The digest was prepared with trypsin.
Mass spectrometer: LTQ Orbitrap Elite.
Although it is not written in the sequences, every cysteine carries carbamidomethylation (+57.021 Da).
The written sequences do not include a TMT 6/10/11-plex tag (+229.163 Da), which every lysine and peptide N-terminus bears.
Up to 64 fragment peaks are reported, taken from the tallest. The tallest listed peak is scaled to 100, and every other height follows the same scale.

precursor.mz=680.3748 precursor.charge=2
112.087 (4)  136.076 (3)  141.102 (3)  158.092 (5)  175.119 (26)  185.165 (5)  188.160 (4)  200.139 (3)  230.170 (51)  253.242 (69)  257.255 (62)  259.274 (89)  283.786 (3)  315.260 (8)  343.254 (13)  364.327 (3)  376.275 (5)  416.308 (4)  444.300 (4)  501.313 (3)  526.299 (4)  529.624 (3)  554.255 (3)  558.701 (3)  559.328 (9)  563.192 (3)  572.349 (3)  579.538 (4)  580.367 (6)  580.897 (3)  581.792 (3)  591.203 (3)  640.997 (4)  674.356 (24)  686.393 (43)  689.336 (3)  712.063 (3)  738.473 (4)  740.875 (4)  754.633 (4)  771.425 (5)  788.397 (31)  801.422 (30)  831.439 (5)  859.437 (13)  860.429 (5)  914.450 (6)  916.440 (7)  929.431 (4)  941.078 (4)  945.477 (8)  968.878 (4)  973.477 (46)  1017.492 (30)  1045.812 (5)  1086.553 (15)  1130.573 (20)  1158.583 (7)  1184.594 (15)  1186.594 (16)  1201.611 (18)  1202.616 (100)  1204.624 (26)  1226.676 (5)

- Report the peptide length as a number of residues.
  Length: 10 residues.

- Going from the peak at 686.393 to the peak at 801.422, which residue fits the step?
  Gap 115.029: aspartate (D), residue mass 115.027.

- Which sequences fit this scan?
  LTDDNANLVR [0.99]

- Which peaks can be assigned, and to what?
  R-NH3 immonium (112.087), y1-NH3+ (158.092), y1+ (175.119), cleaved tag (230.170), a1+ (315.260), b1+ (343.254), a2+ (416.308), b2+ (444.300), y4+ (501.313), b3+ (559.328), y5+ (572.349), b4+ (674.356), y6+ (686.393), b5+ (788.397), y7+ (801.422), a6+ (831.439), b6+ (859.437), y8+ (916.440), a7+ (945.477), b7+ (973.477), y9+ (1017.492), b8+ (1086.553)

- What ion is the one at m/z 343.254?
  The ion b1+ accounts for m/z 343.254: the first residue (L), charge 1+.